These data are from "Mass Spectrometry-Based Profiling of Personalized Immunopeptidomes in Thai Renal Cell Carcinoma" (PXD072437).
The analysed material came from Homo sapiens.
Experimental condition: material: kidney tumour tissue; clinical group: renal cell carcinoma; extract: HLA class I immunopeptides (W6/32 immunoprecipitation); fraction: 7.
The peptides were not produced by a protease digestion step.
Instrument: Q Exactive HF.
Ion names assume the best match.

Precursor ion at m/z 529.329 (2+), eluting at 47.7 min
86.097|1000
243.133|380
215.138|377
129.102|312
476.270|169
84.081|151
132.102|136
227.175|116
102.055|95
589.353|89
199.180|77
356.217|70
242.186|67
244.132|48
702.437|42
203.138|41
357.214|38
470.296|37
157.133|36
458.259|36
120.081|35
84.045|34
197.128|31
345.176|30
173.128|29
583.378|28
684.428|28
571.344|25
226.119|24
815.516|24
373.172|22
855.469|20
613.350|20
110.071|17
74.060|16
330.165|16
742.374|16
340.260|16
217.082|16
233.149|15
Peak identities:
  132.10 y1 +L
  233.15 y2 +T
  476.27 y4 +KD
  589.35 y5 +I
  702.44 y6 +L
  815.52 y7 +I
  243.13 b2 +LE
  356.22 b3 +I
  330.17 y3-H2O
  458.26 y4-H2O
  571.34 y5-H2O
  684.43 y6-H2O
  215.14 a2
  199.18 int(IL-CO)
  217.08 int(DT)
  227.18 int(IL)
  242.19 int(IK)
  340.26 int(ILI)
  345.18 int(KDT)
  357.21 int(IKD)
  470.30 int(LIKD)
  74.06 imm T
  84.05 imm E-H2O
  84.08 imm K-NH3
  86.10 imm L/I
  102.06 imm E
Top candidate: LEILIKDTL [confident, 99%]
Chemical formula: C49H88N10O15
Monoisotopic mass: 1056.6431 Da
Bonds covered: 6 of 8
Taxon: Homo sapiens
Residues the ladder does not order: L1-E2, K6-D7